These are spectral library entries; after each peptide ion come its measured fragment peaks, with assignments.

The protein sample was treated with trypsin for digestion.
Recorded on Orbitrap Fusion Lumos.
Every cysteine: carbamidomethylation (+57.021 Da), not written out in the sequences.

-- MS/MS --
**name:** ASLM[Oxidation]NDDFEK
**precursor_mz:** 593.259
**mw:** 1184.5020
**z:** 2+
|| mass || Abundance || label ||
|| 914.354 || 100 || y7 ||
|| 767.320 || 92 || y6 ||
|| 850.357 || 65 || y7-CH4SO ||
|| 963.438 || 38 || y8-CH4SO ||
|| 1027.438 || 35 || y8 ||
|| 254.150 || 32 || b3-H2O ||
|| 173.128 || 26 || int(SL-CO) ||
|| 147.113 || 24 || y1 ||
|| 423.222 || 22 || y3 ||
|| 653.274 || 22 || y5 ||
|| 180.101 || 21 ||  ||
|| 538.249 || 20 || y4 ||
|| 207.112 || 17 ||  ||
|| 159.077 || 15 || b2 ||
|| 131.081 || 14 || a2 ||
|| 272.160 || 13 || b3 ||
|| 276.155 || 12 || y2 ||
|| 129.102 || 12 || y1-H2O ||
|| 951.381 || 12 ||  ||
|| 130.086 || 10 || y1-NH3 ||
|| 303.178 || 10 ||  ||
|| 750.290 || 9 || y6-NH3 ||
|| 120.081 || 9 || Imm-F ||
|| 261.127 || 8 || int(LM[Oxidation]) ||
|| 1050.477 || 8 || y9-CH4SO ||
|| 345.104 || 8 || int(NDD) ||
|| 662.276 || 8 ||  ||
|| 258.145 || 7 || y2-H2O ||
|| 793.313 || 7 ||  ||
|| 358.142 || 7 ||  ||
|| 201.123 || 6 || int(SL) ||
|| 183.113 || 6 || int(SL-H2O) ||
|| 492.146 || 6 ||  ||
|| 1104.482 || 6 ||  ||
|| 175.119 || 5 ||  ||
|| 143.117 || 5 ||  ||
|| 113.070 || 5 ||  ||
|| 226.155 || 5 ||  ||
|| 419.196 || 5 || b4 ||
|| 230.076 || 5 || int(ND) ||
|| 449.173 || 4 ||  ||
|| 304.128 || 4 ||  ||
|| 621.205 || 4 ||  ||
|| 262.086 || 4 || int(M[Oxidation]N) ||
|| 235.108 || 4 ||  ||
|| 102.055 || 4 || Imm-E ||
|| 178.211 || 4 ||  ||
|| 864.353 || 4 ||  ||
|| 897.338 || 4 ||  ||
|| 896.350 || 4 || y7-H2O ||
|| 749.316 || 3 || y6-H2O ||
|| 767.479 || 3 ||  ||
|| 197.129 || 3 ||  ||
|| 530.734 || 3 ||  ||
|| 249.121 || 3 ||  ||
|| 240.134 || 3 ||  ||
|| 597.289 || 3 ||  ||
|| 925.320 || 3 ||  ||
|| 533.233 || 3 || b5 ||
|| 464.179 || 3 ||  ||
|| 300.158 || 3 ||  ||
|| 584.258 || 3 || p-H2O++ ||
|| 704.249 || 3 ||  ||
|| 1050.464 || 2 ||  ||
Confidence: very strong, 99%

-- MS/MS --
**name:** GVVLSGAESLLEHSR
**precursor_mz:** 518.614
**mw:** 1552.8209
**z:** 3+
|| mass || Abundance || label ||
|| 1185.584 || 100 || y11 ||
|| 841.451 || 66 || y7 ||
|| 129.102 || 57 || a2 ||
|| 1280.661 || 47 || y12-H2O ||
|| 970.493 || 44 || y8 ||
|| 1098.550 || 43 || y10 ||
|| 528.250 || 32 || y4 ||
|| 256.165 || 29 || b3 ||
|| 1298.671 || 29 || y12 ||
|| 754.421 || 25 || y6 ||
|| 185.165 || 25 || int(VL-CO) ||
|| 399.209 || 25 || y3 ||
|| 157.097 || 25 || b2 ||
|| 952.483 || 14 || y8-H2O ||
|| 642.336 || 12 ||  ||
|| 216.097 || 11 || int(SGA) ||
|| 262.150 || 11 || y2 ||
|| 211.144 || 10 ||  ||
|| 213.159 || 10 || int(VL) ||
|| 1397.735 || 8 || y13 ||
|| 345.140 || 7 || int(SGAE) ||
|| 173.128 || 6 || int(LS-CO) ||
|| 145.061 || 6 || int(SG) ||
|| 175.119 || 6 || y1 ||
|| 584.791 || 6 ||  ||
|| 240.134 || 6 || int(LSG-H2O) ||
|| 201.124 || 5 || int(LS) ||
|| 584.284 || 5 ||  ||
|| 1041.534 || 5 || y9 ||
|| 171.077 || 5 ||  ||
|| 521.263 || 5 ||  ||
|| 201.086 || 4 || int(AE) ||
|| 527.245 || 4 ||  ||
|| 521.772 || 4 ||  ||
|| 129.065 || 4 || int(GA) ||
|| 258.144 || 4 || int(LSG) ||
|| 327.130 || 3 ||  ||
|| 540.775 || 3 || y10-H2O++ ||
|| 102.054 || 3 || Imm-E ||
|| 377.714 || 3 || y6++ ||
|| 258.108 || 3 || int(GAE) ||
|| 329.181 || 3 || int(LSGA) ||
|| 101.071 || 3 || int(GA-CO) ||
|| 623.321 || 3 || y5-H2O ||
|| 545.255 || 3 ||  ||
|| 824.427 || 3 || y7-NH3 ||
|| 413.206 || 2 ||  ||
|| 510.238 || 2 || y4-H2O ||
|| 301.186 || 2 ||  ||
|| 288.119 || 2 || int(AES) ||
|| 260.196 || 2 ||  ||
|| 244.129 || 2 ||  ||
|| 432.172 || 2 ||  ||
|| 183.149 || 2 ||  ||
|| 414.160 || 2 ||  ||
|| 823.445 || 2 || y7-H2O ||
|| 640.326 || 2 ||  ||
|| 509.231 || 2 ||  ||
|| 178.211 || 2 ||  ||
|| 382.182 || 2 || y3-NH3 ||
|| 925.449 || 2 ||  ||
|| 598.788 || 2 ||  ||
|| 924.452 || 2 ||  ||
|| 317.146 || 2 ||  ||
Confidence: very strong, 99%

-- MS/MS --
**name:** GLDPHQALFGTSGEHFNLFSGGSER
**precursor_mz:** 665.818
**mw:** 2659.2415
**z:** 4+
|| mass || Abundance || label ||
|| 656.350 || 100 ||  ||
|| 120.081 || 38 || Imm-F ||
|| 941.482 || 31 ||  ||
|| 826.457 || 29 ||  ||
|| 233.164 || 19 ||  ||
|| 592.267 || 18 || y6 ||
|| 1069.538 || 17 ||  ||
|| 1634.869 || 16 ||  ||
|| 1464.763 || 14 ||  ||
|| 143.118 || 14 || a2 ||
|| 1237.644 || 12 ||  ||
|| 110.071 || 12 || Imm-H ||
|| 739.334 || 10 || y7 ||
|| 1113.536 || 10 || y10 ||
|| 1051.532 || 10 ||  ||
|| 175.119 || 9 || y1 ||
|| 946.505 || 9 ||  ||
|| 235.119 || 9 ||  ||
|| 505.234 || 8 || y5 ||
|| 328.678 || 8 ||  ||
|| 639.325 || 7 ||  ||
|| 1052.514 || 7 ||  ||
|| 433.210 || 7 ||  ||
|| 559.303 || 7 ||  ||
|| 261.159 || 7 ||  ||
|| 762.352 || 6 || y14++ ||
|| 966.454 || 6 || y9 ||
|| 719.348 || 6 || b7 ||
|| 769.429 || 6 ||  ||
|| 832.435 || 6 || b8 ||
|| 101.071 || 6 || Imm-Q ||
|| 286.139 || 6 || b3 ||
|| 1549.848 || 5 ||  ||
|| 648.325 || 5 ||  ||
|| 244.093 || 5 ||  ||
|| 1822.932 || 5 ||  ||
|| 171.112 || 5 || b2 ||
|| 369.177 || 4 ||  ||
|| 596.318 || 4 ||  ||
|| 301.113 || 4 ||  ||
|| 841.380 || 4 || y16++ ||
|| 242.149 || 4 ||  ||
|| 448.213 || 4 || y4 ||
|| 397.171 || 4 ||  ||
|| 852.422 || 3 || y8 ||
|| 136.075 || 3 ||  ||
|| 104.052 || 3 ||  ||
|| 340.161 || 3 ||  ||
|| 1250.589 || 3 || y11 ||
|| 597.308 || 3 ||  ||
|| 625.799 || 3 || y11++ ||
|| 414.196 || 3 ||  ||
|| 266.123 || 3 ||  ||
|| 833.423 || 3 ||  ||
|| 500.252 || 3 ||  ||
|| 363.177 || 3 || int(PHQ) ||
|| 207.124 || 3 ||  ||
|| 368.190 || 3 ||  ||
|| 396.188 || 3 ||  ||
|| 949.466 || 3 ||  ||
|| 761.397 || 2 ||  ||
|| 301.227 || 2 ||  ||
|| 159.091 || 2 ||  ||
|| 647.348 || 2 ||  ||
Confidence: very strong, 99%

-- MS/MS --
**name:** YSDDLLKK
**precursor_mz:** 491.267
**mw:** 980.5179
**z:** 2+
|| mass || Abundance || label ||
|| 136.076 || 100 || Imm-Y ||
|| 129.102 || 85 || y1-H2O ||
|| 724.363 || 56 ||  ||
|| 818.465 || 49 || y7 ||
|| 147.113 || 28 || y1 ||
|| 731.429 || 25 || y6 ||
|| 110.071 || 24 ||  ||
|| 305.181 || 23 ||  ||
|| 240.134 || 20 ||  ||
|| 223.107 || 19 || a2 ||
|| 392.212 || 18 ||  ||
|| 884.469 || 16 ||  ||
|| 218.149 || 13 ||  ||
|| 130.086 || 13 || y1-NH3 ||
|| 327.168 || 12 ||  ||
|| 275.208 || 11 || y2 ||
|| 187.144 || 11 ||  ||
|| 204.134 || 9 ||  ||
|| 473.273 || 9 ||  ||
|| 201.124 || 7 ||  ||
|| 256.129 || 7 ||  ||
|| 431.175 || 7 || int(SDDL) ||
|| 480.245 || 7 ||  ||
|| 251.102 || 7 || b2 ||
|| 352.198 || 7 ||  ||
|| 178.086 || 6 ||  ||
|| 616.396 || 6 || y5 ||
|| 222.122 || 6 ||  ||
|| 344.143 || 6 || int(DDL) ||
|| 251.149 || 6 ||  ||
|| 245.128 || 6 ||  ||
|| 318.093 || 6 || int(SDD) ||
|| 800.455 || 6 || y7-H2O ||
|| 178.212 || 6 ||  ||
|| 627.313 || 5 ||  ||
|| 199.180 || 5 ||  ||
|| 183.112 || 5 ||  ||
|| 129.091 || 5 ||  ||
|| 521.243 || 5 ||  ||
|| 213.087 || 5 ||  ||
|| 166.061 || 5 ||  ||
|| 544.262 || 5 ||  ||
|| 200.139 || 5 ||  ||
|| 187.108 || 5 ||  ||
|| 501.378 || 4 || y4 ||
|| 388.293 || 4 || y3 ||
|| 274.139 || 4 ||  ||
|| 451.681 || 4 ||  ||
|| 564.281 || 4 ||  ||
|| 242.185 || 4 ||  ||
|| 217.132 || 4 ||  ||
|| 755.479 || 4 ||  ||
|| 442.240 || 4 ||  ||
|| 226.117 || 4 ||  ||
|| 102.055 || 3 ||  ||
|| 625.282 || 3 ||  ||
|| 478.207 || 3 ||  ||
|| 533.306 || 3 ||  ||
|| 656.354 || 3 ||  ||
|| 234.124 || 3 ||  ||
|| 244.129 || 3 ||  ||
|| 218.869 || 3 ||  ||
|| 115.086 || 3 ||  ||
|| 120.080 || 3 ||  ||
Confidence: very strong, 99%

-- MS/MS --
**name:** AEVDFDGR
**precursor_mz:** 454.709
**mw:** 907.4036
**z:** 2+
|| mass || Abundance || label ||
|| 708.329 || 100 || y6 ||
|| 609.261 || 96 || y5 ||
|| 173.092 || 92 || a2 ||
|| 232.140 || 76 || y2 ||
|| 201.087 || 71 || b2 ||
|| 494.235 || 62 || y4 ||
|| 173.128 || 28 ||  ||
|| 129.102 || 28 ||  ||
|| 143.081 || 27 ||  ||
|| 155.081 || 26 ||  ||
|| 102.054 || 21 || Imm-E ||
|| 120.080 || 21 || Imm-F ||
|| 347.167 || 16 || y3 ||
|| 175.119 || 15 || y1 ||
|| 110.071 || 14 ||  ||
|| 147.113 || 12 ||  ||
|| 201.121 || 11 ||  ||
|| 774.396 || 11 ||  ||
|| 280.111 || 10 ||  ||
|| 191.085 || 9 ||  ||
|| 546.285 || 9 ||  ||
|| 178.189 || 9 ||  ||
|| 183.112 || 7 ||  ||
|| 287.319 || 7 ||  ||
|| 437.189 || 7 ||  ||
|| 187.144 || 6 ||  ||
|| 659.373 || 6 ||  ||
|| 480.407 || 6 ||  ||
|| 712.009 || 6 ||  ||
|| 533.262 || 6 ||  ||
|| 733.085 || 5 ||  ||
|| 215.104 || 5 || int(VD) ||
|| 130.087 || 5 ||  ||
|| 233.140 || 5 ||  ||
|| 239.111 || 5 ||  ||
|| 101.071 || 5 ||  ||
Confidence: very strong, 99%